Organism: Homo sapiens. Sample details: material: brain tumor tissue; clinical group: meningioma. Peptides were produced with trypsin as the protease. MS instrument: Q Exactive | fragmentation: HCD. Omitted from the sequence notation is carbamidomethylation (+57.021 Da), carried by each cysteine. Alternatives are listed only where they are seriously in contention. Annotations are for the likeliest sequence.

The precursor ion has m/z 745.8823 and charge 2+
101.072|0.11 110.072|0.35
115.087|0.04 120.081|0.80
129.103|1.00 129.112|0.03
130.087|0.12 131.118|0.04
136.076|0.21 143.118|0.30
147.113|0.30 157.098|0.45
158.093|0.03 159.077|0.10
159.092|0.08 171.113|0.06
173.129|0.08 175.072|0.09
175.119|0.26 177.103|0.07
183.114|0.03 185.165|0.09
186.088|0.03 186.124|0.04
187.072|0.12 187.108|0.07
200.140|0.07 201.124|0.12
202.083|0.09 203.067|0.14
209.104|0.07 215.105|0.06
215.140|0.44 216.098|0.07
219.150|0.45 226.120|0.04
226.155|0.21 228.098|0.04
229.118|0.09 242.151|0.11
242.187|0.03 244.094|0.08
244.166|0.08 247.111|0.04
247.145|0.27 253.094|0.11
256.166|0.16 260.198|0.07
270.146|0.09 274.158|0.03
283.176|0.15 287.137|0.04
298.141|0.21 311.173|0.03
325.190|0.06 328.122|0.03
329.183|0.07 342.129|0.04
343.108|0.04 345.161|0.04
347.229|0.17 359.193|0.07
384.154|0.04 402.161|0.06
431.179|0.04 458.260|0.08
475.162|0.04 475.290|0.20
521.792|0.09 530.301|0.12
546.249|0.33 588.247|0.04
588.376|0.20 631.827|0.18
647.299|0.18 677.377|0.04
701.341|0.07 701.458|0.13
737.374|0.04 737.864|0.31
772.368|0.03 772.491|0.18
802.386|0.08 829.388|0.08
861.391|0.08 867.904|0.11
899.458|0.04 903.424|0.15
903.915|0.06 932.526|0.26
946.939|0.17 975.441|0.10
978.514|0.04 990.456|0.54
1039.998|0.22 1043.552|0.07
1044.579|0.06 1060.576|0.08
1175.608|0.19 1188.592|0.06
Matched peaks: 147.113 -> y1 +K, 260.198 -> y2 +I, 347.229 -> y3 +S, 475.290 -> y4 +Q, 588.376 -> y5 +I, 701.458 -> y6 +L, 772.491 -> y7 +A, 932.526 -> y8 +C, 1060.576 -> y9 +Q, 1175.608 -> y10 +D, 203.067 -> b2 +DS, 431.179 -> b4 +ID, 129.103 -> y1-H2O, 130.087 -> y1-NH3, 242.187 -> y2-H2O, 458.260 -> y4-NH3, 1043.552 -> y9-NH3, 521.792 -> y9-H2O^2+, 298.141 -> b3-H2O, 175.072 -> a2, 737.374 -> prec-NH3^2+, 101.072 -> imm(Q)
Shortlist:
  DSIDQCALIQSIK | 0.99
Molecular formula: C62H107N17O23S | Cleavages seen: 11 of 12 | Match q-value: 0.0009 | From protein: Collagen alpha-3(VI) chain (COL6A3, P12111) | Location: 2372-2384 | Protein's organism: Homo sapiens | Observed mass: 1489.750 Da | Cleavage: one end was not made by the enzyme | Residues whose order the peaks leave open: D1-S2